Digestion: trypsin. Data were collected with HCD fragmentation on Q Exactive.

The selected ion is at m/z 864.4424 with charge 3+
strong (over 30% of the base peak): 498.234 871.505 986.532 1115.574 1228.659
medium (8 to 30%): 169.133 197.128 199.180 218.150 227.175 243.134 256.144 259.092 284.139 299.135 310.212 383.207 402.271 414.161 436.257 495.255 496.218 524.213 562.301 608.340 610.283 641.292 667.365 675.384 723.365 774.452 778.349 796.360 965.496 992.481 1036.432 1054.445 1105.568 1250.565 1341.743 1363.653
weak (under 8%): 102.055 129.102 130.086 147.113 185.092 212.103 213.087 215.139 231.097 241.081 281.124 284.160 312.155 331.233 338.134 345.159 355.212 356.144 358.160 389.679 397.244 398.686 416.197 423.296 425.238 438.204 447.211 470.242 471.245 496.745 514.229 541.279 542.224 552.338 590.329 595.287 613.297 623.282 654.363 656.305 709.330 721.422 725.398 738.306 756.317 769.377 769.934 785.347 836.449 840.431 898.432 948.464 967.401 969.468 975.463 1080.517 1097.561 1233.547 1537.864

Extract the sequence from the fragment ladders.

The neutral mass is 2590.305 Da for the 3+ precursor at m/z 864.4424.

Beginning at water plus a proton (19.018), read the y ions from the C-terminus:
y1 147.113: +128.095 = K
y2 218.150: +71.037 = A
y3 331.233: +113.083 = L/I
y4 402.271: +71.038 = A
y5 562.301: +160.030 = C(+57.02)
y6 675.384: +113.083 = L/I
y7 774.452: +99.068 = V
y8 871.505: +97.053 = P
y9 986.532: +115.027 = D
y10 1115.574: +129.042 = E
y11 1228.659: +113.085 = L/I
y12 1341.743: +113.084 = L/I
y14 1537.864: +196.121 = possibly P + V
From the end of the y ladder to the whole peptide (MH+): 1053.45 = an unresolved gap

We read the b series from the N-terminus, starting from a proton (1.007):
b2 259.092: +258.085 = a mass that would fit E + E
b3 356.144: +97.052 = P
b4 542.224: +186.080 = W
b5 641.292: +99.068 = V
b6 756.317: +115.025 = D
b(n) 1054.445: +298.128 = an unresolved gap
b(n) 1250.565: +196.120 = possibly P + V
b(n) 1363.653: +113.088 = L/I

Combined: <258.085>PWVD<298.128><196.120>LLEDPVLC[Carbamidomethyl]ALAK. These steps give only the mass of each gap. Mass does not tell L from I, so L stands for either.

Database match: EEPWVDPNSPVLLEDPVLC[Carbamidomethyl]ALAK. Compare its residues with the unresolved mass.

- EE: calculated 258.085, observed 258.085
- PNS: calculated 298.128, observed 298.128
- PV: calculated 196.121, observed 196.120
Whole peptide: calculated 2590.299 Da, measured 2590.305.

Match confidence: near certain, 99%
Ion assignments: 147.113 is y1+ | 218.150 is y2+ | 331.233 is y3+ | 402.271 is y4+ | 562.301 is y5+ | 675.384 is y6+ | 774.452 is y7+ | 871.505 is y8+ | 436.257 is y8++ | 986.532 is y9+ | 1115.574 is y10+ | 1228.659 is y11+ | 1341.743 is y12+ | 1537.864 is y14+ | 259.092 is b2+ | 356.144 is b3+ | 542.224 is b4+ | 641.292 is b5+ | 756.317 is b6+ | 1054.445 is b9+ | 1250.565 is b11+ | 1363.653 is b12+ | 129.102 is y1-H2O+ | 130.086 is y1-NH3+ | 1097.561 is y10-H2O+ | 241.081 is b2-H2O+ | 338.134 is b3-H2O+ | 524.213 is b4-H2O+ | 623.282 is b5-H2O+ | 738.306 is b6-H2O+ | 1036.432 is b9-H2O+ | 1233.547 is b11-NH3+ | 102.055 is a1+ | 231.097 is a2+ | 514.229 is a4+ | 613.297 is a5+ | 169.133 is internal PV-CO | 185.092 is internal SP | 197.128 is internal PV | 199.180 is internal LL-CO | 212.103 is internal PN | 213.087 is internal DP | 215.139 is internal LE-CO | 227.175 is internal LL | 243.134 is internal LE | 256.144 is internal PW-CO | 281.124 is internal PNS-H2O | 284.139 is internal PW | 284.160 is internal SPV | 299.135 is internal PNS | 310.212 is internal PVL | 312.155 is internal VDP | 345.159 is internal LC[Carbamidomethyl]A | 358.160 is internal LED | 383.207 is internal PWV | 397.244 is internal SPVL | 414.161 is internal DPNS | 416.197 is internal C[Carbamidomethyl]ALA | 423.296 is internal PVLL | 425.238 is internal DPVL | 470.242 is internal PVLC[Carbamidomethyl] | 471.245 is internal LLED | 495.255 is internal PNSPV | 498.234 is internal PWVD | 541.279 is internal PVLC[Carbamidomethyl]A | 552.338 is internal PVLLE | 595.287 is internal PWVDP | 608.340 is internal PNSPVL | 654.363 is internal PVLC[Carbamidomethyl]AL | 667.365 is internal PVLLED | 709.330 is internal PWVDPN